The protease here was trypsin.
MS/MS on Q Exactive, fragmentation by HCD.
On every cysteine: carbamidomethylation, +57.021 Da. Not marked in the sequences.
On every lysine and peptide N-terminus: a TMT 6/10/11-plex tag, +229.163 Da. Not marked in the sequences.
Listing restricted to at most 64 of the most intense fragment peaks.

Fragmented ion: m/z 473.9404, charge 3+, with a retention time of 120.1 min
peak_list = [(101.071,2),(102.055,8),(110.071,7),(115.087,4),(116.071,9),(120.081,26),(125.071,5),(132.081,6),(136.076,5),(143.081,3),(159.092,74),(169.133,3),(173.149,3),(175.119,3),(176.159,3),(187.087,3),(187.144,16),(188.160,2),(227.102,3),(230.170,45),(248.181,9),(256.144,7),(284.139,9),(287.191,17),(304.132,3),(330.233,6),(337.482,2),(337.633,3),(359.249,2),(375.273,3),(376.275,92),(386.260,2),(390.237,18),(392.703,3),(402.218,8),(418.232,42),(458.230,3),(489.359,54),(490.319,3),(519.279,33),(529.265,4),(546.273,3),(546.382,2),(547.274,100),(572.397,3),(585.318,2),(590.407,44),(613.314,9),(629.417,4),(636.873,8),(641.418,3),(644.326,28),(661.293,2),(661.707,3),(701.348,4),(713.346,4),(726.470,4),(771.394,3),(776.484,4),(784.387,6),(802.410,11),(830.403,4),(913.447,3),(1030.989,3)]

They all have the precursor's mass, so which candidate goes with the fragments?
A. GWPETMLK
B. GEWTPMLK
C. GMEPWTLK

C, which is GMEPWTLK. Matched b and y ions stand at 3 for A, 3 for B and 9 for C.

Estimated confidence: high
Assigned peaks: 376.275 y1; 489.359 y2; 590.407 y3; 776.484 y4; 287.191 b1; 418.232 b2; 547.274 b3; 644.326 b4; 830.403 b5; 359.249 y1-17; 572.397 y3-18; 529.265 b3-18; 913.447 b6-18; 390.237 a2; 519.279 a3; 802.410 a5; 227.102 int. EP; 256.144 int. PW-28; 284.139 int. PW; 102.055 E immonium; 159.092 W immonium; 230.170 intact tag